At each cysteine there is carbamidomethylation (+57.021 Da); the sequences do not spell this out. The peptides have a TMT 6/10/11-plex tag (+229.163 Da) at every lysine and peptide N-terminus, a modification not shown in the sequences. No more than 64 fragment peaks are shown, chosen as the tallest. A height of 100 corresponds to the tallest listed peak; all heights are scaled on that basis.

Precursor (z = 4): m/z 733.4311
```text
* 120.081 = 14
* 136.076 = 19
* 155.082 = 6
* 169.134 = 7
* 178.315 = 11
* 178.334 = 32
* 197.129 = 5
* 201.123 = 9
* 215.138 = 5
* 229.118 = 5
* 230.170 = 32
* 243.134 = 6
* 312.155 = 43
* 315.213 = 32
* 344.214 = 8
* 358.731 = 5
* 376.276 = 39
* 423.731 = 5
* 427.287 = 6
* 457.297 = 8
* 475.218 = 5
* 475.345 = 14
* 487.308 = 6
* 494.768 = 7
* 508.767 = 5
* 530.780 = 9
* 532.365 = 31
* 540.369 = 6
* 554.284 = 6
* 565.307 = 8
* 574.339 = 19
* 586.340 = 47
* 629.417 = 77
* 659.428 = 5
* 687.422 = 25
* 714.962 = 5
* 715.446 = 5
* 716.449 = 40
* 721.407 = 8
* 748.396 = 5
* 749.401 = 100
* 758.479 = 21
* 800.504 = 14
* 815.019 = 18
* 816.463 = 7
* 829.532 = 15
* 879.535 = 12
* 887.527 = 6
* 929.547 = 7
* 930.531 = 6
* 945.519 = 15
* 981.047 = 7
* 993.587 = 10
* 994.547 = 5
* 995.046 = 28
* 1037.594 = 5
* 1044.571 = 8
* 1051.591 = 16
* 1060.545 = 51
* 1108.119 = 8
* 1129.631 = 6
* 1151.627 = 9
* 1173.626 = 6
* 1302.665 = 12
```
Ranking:
1. NIEYPVDLEISKELLSPGVK [almost certain]
Mods: only the fixed ones; Elemental formula: C126[13C]12H227N26[15N]3O39; Theoretical neutral mass: 2929.6985 Da; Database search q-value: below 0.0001; Protein: Ubiquitin carboxyl-terminal hydrolase 10 (USP10, Q14694); Protein positions: 703-722; Observed mass: 2929.695 Da; Residues whose order the peaks leave open: P5-V6
Peak labels:
376.28 → y1
475.35 → y2
532.37 → y3
629.42 → y4
315.21 → y4 2+
716.45 → y5
358.73 → y5 2+
829.53 → y6
714.96 → y9 2+
758.48 → y10 2+
815.02 → y11 2+
879.54 → y12 2+
993.59 → y14 2+
344.21 → b1
457.30 → b2
586.34 → b3
749.40 → b4
945.52 → b6
1060.55 → b7
1173.63 → b8
1302.67 → b9
930.53 → b12 2+
995.05 → b13 2+
1051.59 → b14 2+
1108.12 → b15 2+
721.41 → a4
155.08 → internal-PG
169.13 → internal-PV-CO
197.13 → internal-PV
201.12 → internal-IS
215.14 → internal-IE-CO
229.12 → internal-DL
243.13 → internal-IE
312.16 → internal-PVD
475.22 → internal-YPVD
487.31 → internal-KE
554.28 → internal-PVDLE
574.34 → internal-SKE
687.42 → internal-EISK
136.08 → Y immonium
230.17 → whole tag

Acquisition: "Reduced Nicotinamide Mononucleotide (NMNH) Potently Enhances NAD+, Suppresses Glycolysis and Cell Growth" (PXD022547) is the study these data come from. The sample was prepared from Homo sapiens. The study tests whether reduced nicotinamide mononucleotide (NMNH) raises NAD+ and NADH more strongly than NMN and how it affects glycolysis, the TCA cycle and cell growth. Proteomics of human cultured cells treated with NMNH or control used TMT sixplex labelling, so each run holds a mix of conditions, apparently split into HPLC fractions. Protease used: trypsin. The spectra come from Orbitrap Fusion Lumos, and fragmentation was by HCD.